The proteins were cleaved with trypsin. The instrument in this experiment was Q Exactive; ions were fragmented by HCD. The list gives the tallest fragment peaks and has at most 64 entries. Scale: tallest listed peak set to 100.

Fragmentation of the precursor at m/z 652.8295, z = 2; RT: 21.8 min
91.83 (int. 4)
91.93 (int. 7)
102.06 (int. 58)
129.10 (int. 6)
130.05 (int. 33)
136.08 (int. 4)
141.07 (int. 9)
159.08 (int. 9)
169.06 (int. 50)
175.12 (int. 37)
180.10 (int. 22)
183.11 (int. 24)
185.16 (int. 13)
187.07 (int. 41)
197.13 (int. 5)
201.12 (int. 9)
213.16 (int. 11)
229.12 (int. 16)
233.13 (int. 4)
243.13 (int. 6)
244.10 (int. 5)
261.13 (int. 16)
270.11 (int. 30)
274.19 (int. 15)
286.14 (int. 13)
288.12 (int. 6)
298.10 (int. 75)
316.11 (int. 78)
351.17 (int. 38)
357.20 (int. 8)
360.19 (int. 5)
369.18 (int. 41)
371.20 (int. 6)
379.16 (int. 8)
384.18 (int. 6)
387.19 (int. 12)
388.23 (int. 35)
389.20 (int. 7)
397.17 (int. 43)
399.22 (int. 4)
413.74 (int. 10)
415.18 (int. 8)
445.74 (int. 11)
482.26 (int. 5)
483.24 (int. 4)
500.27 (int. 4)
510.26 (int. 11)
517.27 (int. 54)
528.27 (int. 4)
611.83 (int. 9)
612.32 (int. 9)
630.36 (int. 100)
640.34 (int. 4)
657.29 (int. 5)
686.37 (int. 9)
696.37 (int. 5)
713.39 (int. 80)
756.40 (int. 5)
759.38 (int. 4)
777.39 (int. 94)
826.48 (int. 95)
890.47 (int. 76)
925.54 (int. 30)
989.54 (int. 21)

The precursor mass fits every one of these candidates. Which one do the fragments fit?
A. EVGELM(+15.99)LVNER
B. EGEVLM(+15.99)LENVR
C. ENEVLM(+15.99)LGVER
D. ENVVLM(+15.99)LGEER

B, EGEVLM(+15.99)LENVR. Ion matches (b and y): 12 for A, 14 for B, 1 for C and 1 for D.

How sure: 99%
Fragment ions: a1 102.06, a2 159.08, b2-H2O 169.06, y1 175.12, internal VL-CO 185.16, b2 187.07, internal EV-CO 201.12, internal VL 213.16, internal EV 229.12, internal LM(+15.99)-CO 233.13, internal LE 243.13, internal LM(+15.99) 261.13, y2 274.19, internal GEV 286.14, a3 288.12, b3-H2O 298.10, b3 316.11, y6-CH4SO(2+) 357.20, internal VLM(+15.99) 360.19, y3-NH3 371.20, a4 387.19, y3 388.23, y6(2+) 389.20, b4-H2O 397.17, internal GEVL 399.22, y7-CH4SO(2+) 413.74, b4 415.18, y7(2+) 445.74, a5 500.27, b5-H2O 510.26, y4 517.27, b5 528.27, y5 630.36, b6-H2O 657.29, y6-CH4SO 713.39, y6-H2O 759.38, y6 777.39, y7-CH4SO 826.48, y7 890.47, y8-CH4SO 925.54, y8 989.54